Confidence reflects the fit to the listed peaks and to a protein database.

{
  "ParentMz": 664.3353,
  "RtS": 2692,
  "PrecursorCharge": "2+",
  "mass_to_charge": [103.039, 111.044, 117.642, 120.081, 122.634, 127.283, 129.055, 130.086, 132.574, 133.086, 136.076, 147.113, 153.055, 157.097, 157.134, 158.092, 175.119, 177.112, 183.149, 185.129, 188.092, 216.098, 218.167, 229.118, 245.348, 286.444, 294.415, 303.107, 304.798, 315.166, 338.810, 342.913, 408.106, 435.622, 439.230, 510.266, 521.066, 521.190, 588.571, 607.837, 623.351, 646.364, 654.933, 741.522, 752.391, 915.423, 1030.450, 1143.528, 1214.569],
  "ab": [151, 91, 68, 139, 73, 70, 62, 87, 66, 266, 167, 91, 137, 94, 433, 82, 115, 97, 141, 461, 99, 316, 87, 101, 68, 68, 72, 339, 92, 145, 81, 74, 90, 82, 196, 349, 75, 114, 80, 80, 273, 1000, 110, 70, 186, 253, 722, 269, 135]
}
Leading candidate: LALDM(+31.99)EIATYR (prob. 90%)
Bond coverage: 9 of 10; Precursor neutral mass: 1326.656 Da; Order not fixed by the main ion series: T9-Y10
Peak identities: 1030.450 y8, 185.129 b2, 157.134 a2, 510.266 y4, 623.351 y5, 1143.528 y9, 915.423 y7, 439.230 y3, 752.391 y6, 136.076 Y immonium, 1214.569 y10, 175.119 y1, 521.190 int(LDM(+31.99)E), 229.118 int(LD), 408.106 int(DM(+31.99)E), 158.092 y1-NH3

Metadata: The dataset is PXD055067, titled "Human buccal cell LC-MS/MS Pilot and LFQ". The biological source of the sample is Homo sapiens. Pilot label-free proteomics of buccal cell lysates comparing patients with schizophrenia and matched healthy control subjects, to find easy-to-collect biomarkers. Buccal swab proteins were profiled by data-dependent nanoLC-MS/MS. Sample details: material: buccal epithelial cells; clinical group: schizophrenia. Digested with trypsin. The peptide ions were fragmented by HCD; the mass spectrometer was Q Exactive HF-X.